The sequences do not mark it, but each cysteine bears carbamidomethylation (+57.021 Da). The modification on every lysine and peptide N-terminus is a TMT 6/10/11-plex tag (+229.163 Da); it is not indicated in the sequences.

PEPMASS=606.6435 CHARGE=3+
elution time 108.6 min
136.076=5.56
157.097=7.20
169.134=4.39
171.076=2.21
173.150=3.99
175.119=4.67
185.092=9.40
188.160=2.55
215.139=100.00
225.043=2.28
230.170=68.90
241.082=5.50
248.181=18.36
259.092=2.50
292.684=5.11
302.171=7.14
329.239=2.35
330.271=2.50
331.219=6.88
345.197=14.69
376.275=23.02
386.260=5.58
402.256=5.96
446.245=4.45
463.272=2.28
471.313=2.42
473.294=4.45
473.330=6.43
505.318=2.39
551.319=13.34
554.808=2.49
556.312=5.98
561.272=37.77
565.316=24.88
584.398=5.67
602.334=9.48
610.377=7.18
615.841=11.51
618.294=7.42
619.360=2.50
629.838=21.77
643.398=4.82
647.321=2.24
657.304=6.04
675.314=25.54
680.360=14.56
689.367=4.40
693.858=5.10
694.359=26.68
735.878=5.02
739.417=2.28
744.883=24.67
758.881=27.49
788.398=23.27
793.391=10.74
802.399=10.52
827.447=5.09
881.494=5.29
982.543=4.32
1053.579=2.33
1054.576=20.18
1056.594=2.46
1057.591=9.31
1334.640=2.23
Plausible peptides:
#1 DTDGGPKEEESPV (0.99)
Matched intensity: 59%
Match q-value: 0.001
From protein: Monocarboxylate transporter 1 (SLC16A1, P53985)
Residues: 488-500
Protein's organism: Homo sapiens
Observed mass: 1816.909 Da
Assigned peaks:
136.076=5.56 [?]
157.097=7.20 [internal SP-CO]
169.134=4.39 [?]
171.076=2.21 [?]
173.150=3.99 [?]
175.119=4.67 [?]
185.092=9.40 [internal SP]
188.160=2.55 [?]
215.139=100.00 [y2]
225.043=2.28 [?]
230.170=68.90 [tag ion]
241.082=5.50 [internal EE-H2O]
248.181=18.36 [?]
259.092=2.50 [internal EE]
292.684=5.11 [?]
302.171=7.14 [y3]
329.239=2.35 [?]
330.271=2.50 [?]
331.219=6.88 [?]
345.197=14.69 [b1]
376.275=23.02 [?]
386.260=5.58 [?]
402.256=5.96 [?]
446.245=4.45 [b2]
463.272=2.28 [?]
471.313=2.42 [?]
473.294=4.45 [?]
473.330=6.43 [?]
505.318=2.39 [?]
551.319=13.34 [?]
554.808=2.49 [?]
556.312=5.98 [b7-H2O^2]
561.272=37.77 [b3]
565.316=24.88 [b7^2]
584.398=5.67 [?]
602.334=9.48 [?]
610.377=7.18 [?]
615.841=11.51 [?]
618.294=7.42 [b4]
619.360=2.50 [?]
629.838=21.77 [b8^2]
643.398=4.82 [?]
647.321=2.24 [a5]
657.304=6.04 [b5-H2O]
675.314=25.54 [b5]
680.360=14.56 [?]
689.367=4.40 [?]
693.858=5.10 [?]
694.359=26.68 [b9^2]
735.878=5.02 [?]
739.417=2.28 [?]
744.883=24.67 [?]
758.881=27.49 [b10^2]
788.398=23.27 [?]
793.391=10.74 [b11-H2O^2]
802.399=10.52 [b11^2]
827.447=5.09 [?]
881.494=5.29 [?]
982.543=4.32 [?]
1053.579=2.33 [?]
1054.576=20.18 [?]
1056.594=2.46 [?]
1057.591=9.31 [?]
1334.640=2.23 [?]
Likely also present: TAAESFK [z=2] - 376.28 -> y1; 402.26 -> b2; 473.29 -> b3; 602.33 -> b4; 610.38 -> y3; 689.37 -> b5; 739.42 -> y4; 881.49 -> y6

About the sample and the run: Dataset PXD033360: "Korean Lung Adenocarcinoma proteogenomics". The sample analysed here came from Homo sapiens. Sample conditions: material: lung tissue; clinical group: never-smoker lung adenocarcinoma without EGFR or ALK alteration; extract: tryptic peptides, high-pH reversed-phase fraction, global proteome; fraction: 22. The digesting enzyme was trypsin. The measurements used Q Exactive as the mass spectrometer and HCD for fragmentation.